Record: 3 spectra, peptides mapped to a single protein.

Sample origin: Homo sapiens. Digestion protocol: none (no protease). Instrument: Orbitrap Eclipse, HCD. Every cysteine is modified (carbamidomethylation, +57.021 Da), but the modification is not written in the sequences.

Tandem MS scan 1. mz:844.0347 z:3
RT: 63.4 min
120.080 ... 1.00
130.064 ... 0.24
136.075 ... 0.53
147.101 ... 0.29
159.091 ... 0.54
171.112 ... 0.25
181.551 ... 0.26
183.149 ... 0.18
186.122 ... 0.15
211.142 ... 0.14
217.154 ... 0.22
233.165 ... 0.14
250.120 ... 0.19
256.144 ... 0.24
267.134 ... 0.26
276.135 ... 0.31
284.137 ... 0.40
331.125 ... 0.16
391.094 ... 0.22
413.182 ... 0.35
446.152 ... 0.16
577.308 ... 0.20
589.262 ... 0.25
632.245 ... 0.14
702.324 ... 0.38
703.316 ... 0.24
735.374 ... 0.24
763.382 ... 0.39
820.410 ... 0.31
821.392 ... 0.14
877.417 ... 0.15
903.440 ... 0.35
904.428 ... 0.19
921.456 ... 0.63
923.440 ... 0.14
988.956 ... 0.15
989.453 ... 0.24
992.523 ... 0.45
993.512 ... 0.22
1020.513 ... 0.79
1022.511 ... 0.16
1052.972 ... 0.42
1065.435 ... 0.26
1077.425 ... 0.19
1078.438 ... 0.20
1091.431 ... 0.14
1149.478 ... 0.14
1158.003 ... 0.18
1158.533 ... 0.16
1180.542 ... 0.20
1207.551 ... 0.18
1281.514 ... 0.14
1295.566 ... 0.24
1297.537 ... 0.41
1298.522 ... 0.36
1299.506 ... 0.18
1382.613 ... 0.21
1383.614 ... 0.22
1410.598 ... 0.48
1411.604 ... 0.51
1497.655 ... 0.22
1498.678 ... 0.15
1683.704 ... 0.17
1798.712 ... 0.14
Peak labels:
y2 +VV	217.154
b5	577.308
b6 +W	763.382
b7 +G	820.410
b8 +T	921.456
b9 +V	1020.513
b10 +C	1180.542
b11 +D	1295.566
b12 +D	1410.598
b13 +S	1497.655
b14 +W	1683.704
b15 +D	1798.712
b8-H2O	903.440
b8-NH3	904.428
b19-H2O 2+	1091.431
a9	992.523
Imm-Y	136.075
Imm-W	159.091
b12 isotope	1411.604
Proposed peptide: LYRGSWGTVCDDSWDTNDANVV
Estimated probability: 0.99

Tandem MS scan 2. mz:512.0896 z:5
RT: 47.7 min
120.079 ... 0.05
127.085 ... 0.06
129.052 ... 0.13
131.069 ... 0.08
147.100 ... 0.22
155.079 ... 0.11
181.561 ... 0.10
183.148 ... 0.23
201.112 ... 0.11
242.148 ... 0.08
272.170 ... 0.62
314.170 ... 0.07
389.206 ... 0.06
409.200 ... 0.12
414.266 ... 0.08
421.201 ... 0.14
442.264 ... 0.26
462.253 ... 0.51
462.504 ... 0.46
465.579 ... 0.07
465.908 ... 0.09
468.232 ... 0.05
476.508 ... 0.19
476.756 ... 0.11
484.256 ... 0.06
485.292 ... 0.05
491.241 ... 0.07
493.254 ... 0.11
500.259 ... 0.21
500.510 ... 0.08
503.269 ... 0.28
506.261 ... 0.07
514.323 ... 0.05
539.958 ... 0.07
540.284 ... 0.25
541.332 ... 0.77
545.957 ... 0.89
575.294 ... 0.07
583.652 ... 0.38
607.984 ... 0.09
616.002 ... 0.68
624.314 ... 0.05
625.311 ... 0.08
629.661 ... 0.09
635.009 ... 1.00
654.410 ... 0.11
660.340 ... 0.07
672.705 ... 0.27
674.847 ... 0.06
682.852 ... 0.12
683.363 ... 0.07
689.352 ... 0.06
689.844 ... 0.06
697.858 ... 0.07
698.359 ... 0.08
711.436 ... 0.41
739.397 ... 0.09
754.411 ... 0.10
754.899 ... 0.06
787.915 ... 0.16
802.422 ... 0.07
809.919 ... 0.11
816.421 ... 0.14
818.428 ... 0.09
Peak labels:
y2 +PR	272.170
y3 2+ +E	201.112
y9 3+	389.206
y11 2+ +QT	697.858
y11 3+	465.579
y12 2+ +L	754.411
y12 3+	503.269
y13 2+ +Q	818.428
y13 3+	545.957
y14 3+ +I	583.652
y15 3+ +P	616.002
y16 3+ +G	635.009
y17 3+ +L	672.705
b4	442.264
b5 +V	541.332
b6 +L	654.410
b7 +G	711.436
y10-NH3 2+	625.311
y11-NH3 2+	689.352
y13-NH3 2+	809.919
internal GP-CO	127.085
internal GP	155.079
internal IQ	242.148
internal VDV	314.170
y11 2+ isotope	698.359
Proposed peptide: KVDVVLGPIQLQTPPRREEEPR
Estimated probability: 0.99

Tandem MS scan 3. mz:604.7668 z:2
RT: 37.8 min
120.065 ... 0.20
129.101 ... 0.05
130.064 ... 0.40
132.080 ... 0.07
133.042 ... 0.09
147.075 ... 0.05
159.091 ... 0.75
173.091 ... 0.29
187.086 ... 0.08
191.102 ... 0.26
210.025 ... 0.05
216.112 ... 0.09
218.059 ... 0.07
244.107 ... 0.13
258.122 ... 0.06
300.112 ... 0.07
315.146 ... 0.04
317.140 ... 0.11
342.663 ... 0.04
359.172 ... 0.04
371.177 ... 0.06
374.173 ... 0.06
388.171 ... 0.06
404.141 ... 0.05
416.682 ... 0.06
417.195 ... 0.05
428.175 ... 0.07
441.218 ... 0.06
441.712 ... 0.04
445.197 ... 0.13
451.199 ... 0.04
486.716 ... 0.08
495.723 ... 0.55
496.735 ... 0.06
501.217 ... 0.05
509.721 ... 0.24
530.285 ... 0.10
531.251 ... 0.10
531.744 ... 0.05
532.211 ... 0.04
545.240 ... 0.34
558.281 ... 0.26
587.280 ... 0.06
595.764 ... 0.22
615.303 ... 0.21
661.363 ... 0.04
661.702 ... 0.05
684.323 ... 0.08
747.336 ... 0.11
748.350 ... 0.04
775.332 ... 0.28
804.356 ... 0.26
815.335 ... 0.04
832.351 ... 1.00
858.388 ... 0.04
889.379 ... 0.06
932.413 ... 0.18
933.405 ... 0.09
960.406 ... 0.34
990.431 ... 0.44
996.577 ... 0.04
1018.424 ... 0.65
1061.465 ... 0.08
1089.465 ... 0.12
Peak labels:
y1 +T	120.065
y2 +A	191.102
b2 +CR	317.140
b3 +Q	445.197
b4 +L	558.281
b5 +G	615.303
b6 +C	775.332
b6 2+	388.171
b7 +G	832.351
b7 2+	416.682
b8 +W	1018.424
b8 2+	509.721
b9 +A	1089.465
b9 2+	545.240
y2-H2O	173.091
y3-H2O	359.172
b2-NH3	300.112
b3-NH3	428.175
b7-NH3	815.335
b8-NH3 2+	501.217
a1	133.042
a3	417.195
a4	530.285
a6	747.336
a7	804.356
a8	990.431
precursor-H2O 2+	595.764
internal GW-CO	216.112
internal GC	218.059
internal GW	244.107
internal WA	258.122
internal GWA	315.146
internal CGW	404.141
Imm-W	159.091
Proposed peptide: CRQLGCGWAT
Estimated probability: 0.99

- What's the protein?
  Scavenger receptor cysteine-rich domain-containing protein DMBT1 (DMBT1, Q9UGM3).